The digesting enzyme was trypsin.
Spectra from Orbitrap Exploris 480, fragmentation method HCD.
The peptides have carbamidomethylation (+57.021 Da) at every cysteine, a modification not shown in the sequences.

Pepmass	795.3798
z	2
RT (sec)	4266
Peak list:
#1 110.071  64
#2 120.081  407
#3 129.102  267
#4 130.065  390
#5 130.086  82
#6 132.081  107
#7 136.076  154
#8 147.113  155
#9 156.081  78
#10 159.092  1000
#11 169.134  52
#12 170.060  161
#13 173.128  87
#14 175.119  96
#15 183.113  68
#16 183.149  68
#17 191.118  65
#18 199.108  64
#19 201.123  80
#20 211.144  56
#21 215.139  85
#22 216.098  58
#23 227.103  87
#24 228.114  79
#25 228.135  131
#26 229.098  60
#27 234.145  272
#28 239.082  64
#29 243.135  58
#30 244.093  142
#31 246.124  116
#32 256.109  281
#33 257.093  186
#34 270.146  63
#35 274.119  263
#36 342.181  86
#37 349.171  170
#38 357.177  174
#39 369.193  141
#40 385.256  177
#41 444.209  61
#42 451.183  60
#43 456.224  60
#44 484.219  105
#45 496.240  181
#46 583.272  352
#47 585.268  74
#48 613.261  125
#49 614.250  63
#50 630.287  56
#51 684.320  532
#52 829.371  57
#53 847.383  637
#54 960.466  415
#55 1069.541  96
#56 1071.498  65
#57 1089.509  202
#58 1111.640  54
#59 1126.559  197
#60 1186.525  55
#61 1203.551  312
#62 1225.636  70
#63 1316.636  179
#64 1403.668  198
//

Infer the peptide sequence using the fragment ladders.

The precursor ion at m/z 795.3798 carries charge 2+, so its neutral mass is 1588.745 Da.

y ions read from the C-terminal end; the starting point is water plus a proton (19.018):
y1 147.113: +128.095 = K
y2 234.145: +87.032 = S
y3 349.171: +115.026 = D
y4 496.240: +147.069 = F
y5 583.272: +87.032 = S
y6 684.320: +101.048 = T
y7 847.383: +163.063 = Y
y8 960.466: +113.083 = L/I
y9 1089.509: +129.043 = E
y10 1203.551: +114.042 = N
y11 1316.636: +113.085 = L/I
y12 1403.668: +87.032 = S
Going from the last y ion to the whole peptide (MH+): 186.08 = W

b ladder, starting at 1.007 for a proton, read from the N-terminus:
b2 274.119: +273.112 = a gap that fits C(+57.02) + L/I, or S + W (order open)
b(n) 630.287: +356.168 = unidentified residues

The match is the peptide WSLNELYTSFDSK. Its calculated mass is 1588.741 Da. Telling L from I takes more than these masses.

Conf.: 99%
What each peak is: immonium F 120.081 | y1-H2O 129.102 | y1-NH3 130.086 | immonium Y 136.076 | y1 147.113 | immonium W 159.092 | SL-CO internal 173.128 | SL-H2O internal 183.113 | SL internal 201.123 | EL-CO internal 215.139 | NE-CO internal 216.098 | LN internal 228.135 | y2 234.145 | EL internal 243.135 | NE internal 244.093 | a2 246.124 | b2-H2O 256.109 | b2 274.119 | y3 349.171 | LNE internal 357.177 | b3-H2O 369.193 | SLNE internal 444.209 | TSFD internal 451.183 | b4-NH3 484.219 | y4 496.240 | y5 583.272 | b5-NH3 613.261 | b5 630.287 | y6 684.320 | y7-H2O 829.371 | y7 847.383 | y8 960.466 | y9-H2O 1071.498 | y9 1089.509 | y10-NH3 1186.525 | y10 1203.551 | y11 1316.636 | y12 1403.668